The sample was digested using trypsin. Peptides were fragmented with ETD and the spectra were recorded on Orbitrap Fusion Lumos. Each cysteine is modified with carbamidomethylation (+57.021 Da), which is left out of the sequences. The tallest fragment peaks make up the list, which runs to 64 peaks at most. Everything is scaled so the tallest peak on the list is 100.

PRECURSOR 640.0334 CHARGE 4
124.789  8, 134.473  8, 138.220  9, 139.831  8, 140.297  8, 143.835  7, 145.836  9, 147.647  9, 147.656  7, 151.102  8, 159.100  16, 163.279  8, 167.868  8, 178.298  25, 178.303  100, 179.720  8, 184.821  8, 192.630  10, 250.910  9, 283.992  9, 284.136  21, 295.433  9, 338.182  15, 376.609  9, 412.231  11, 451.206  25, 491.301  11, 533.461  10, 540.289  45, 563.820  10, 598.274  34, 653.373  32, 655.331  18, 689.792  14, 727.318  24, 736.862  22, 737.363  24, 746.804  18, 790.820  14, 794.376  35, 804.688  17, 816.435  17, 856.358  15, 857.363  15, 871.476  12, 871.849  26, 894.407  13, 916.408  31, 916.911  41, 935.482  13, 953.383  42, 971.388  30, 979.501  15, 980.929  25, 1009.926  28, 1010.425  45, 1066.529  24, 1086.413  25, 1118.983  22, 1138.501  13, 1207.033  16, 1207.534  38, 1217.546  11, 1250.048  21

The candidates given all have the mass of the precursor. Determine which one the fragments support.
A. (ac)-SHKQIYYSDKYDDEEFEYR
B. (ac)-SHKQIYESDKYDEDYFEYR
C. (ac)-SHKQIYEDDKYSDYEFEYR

A, sequence (ac)-SHKQIYYSDKYDDEEFEYR. c and z ions with a match: 25 for A, 14 for B and 16 for C.

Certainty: confident, 98%
Annotated peaks:
m/z 338.182: y2
m/z 159.100: z1
m/z 451.206: z3
m/z 598.274: z4
m/z 727.318: z5
m/z 856.358: z6
m/z 971.388: z7
m/z 1086.413: z8
m/z 746.804: z11++
m/z 871.849: z13++
m/z 953.383: z14++
m/z 1009.926: z15++
m/z 804.688: z18+++
m/z 284.136: c2
m/z 412.231: c3
m/z 540.289: c4
m/z 653.373: c5
m/z 816.435: c6
m/z 979.501: c7
m/z 1066.529: c8
m/z 655.331: c10++
m/z 736.862: c11++
m/z 794.376: c12++
m/z 916.408: c14++
m/z 980.929: c15++
m/z 1118.983: c17++
m/z 857.363: z6+H
m/z 737.363: c11++ 13C
m/z 916.911: c14++ 13C
m/z 1010.425: z15++ 13C